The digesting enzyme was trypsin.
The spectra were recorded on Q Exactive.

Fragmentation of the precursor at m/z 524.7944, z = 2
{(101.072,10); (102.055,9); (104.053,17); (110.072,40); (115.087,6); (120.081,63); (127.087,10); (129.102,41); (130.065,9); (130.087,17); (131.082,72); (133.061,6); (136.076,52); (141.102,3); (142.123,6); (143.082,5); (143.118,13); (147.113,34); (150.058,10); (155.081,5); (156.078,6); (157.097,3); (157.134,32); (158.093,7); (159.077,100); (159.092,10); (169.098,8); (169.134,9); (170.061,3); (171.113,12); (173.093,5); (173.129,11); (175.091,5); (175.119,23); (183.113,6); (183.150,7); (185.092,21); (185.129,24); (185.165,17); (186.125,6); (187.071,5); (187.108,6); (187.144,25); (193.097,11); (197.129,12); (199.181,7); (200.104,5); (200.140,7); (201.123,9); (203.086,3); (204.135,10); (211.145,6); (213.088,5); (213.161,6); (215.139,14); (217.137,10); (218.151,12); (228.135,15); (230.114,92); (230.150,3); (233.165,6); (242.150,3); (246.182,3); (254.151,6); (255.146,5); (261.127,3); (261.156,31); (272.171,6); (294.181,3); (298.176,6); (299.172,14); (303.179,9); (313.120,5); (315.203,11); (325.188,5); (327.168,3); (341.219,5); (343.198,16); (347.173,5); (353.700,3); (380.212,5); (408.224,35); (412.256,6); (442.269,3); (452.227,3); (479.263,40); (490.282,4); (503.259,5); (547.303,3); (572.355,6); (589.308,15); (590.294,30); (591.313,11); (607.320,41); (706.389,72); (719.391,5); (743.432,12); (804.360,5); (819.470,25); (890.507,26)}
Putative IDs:
  SAALVQAFGGK (0.99)
Mods: none
Chemical formula: C47H77N13O14
Theoretical neutral mass: 1047.5713 Da
Matched intensity: 62%
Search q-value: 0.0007
Termini: one end was not made by the enzyme
Residues the ladder does not order: S1-A2
Fragment annotation: 147.113: y1, 204.135: y2, 261.156: y3, 408.224: y4, 479.263: y5, 607.320: y6, 706.389: y7, 353.700: y7 2+, 819.470: y8, 890.507: y9, 159.077: b2, 230.114: b3, 343.198: b4, 442.269: b5, 129.102: y1-H2O, 130.087: y1-NH3, 186.125: y2-H2O, 187.108: y2-NH3, 590.294: y6-NH3, 325.188: b4-H2O, 131.082: a2, 315.203: a4, 115.087: int AA-CO, 143.082: int AA, 157.134: int AL-CO, 185.129: int AL, 185.165: int LV-CO, 200.104: int QA, 200.140: int VQ-CO, 213.161: int LV, 228.135: int VQ, 299.172: int VQA, 341.219: int LVQ, 347.173: int QAF, 412.256: int ALVQ, 101.072: imm. Q, 120.081: imm. F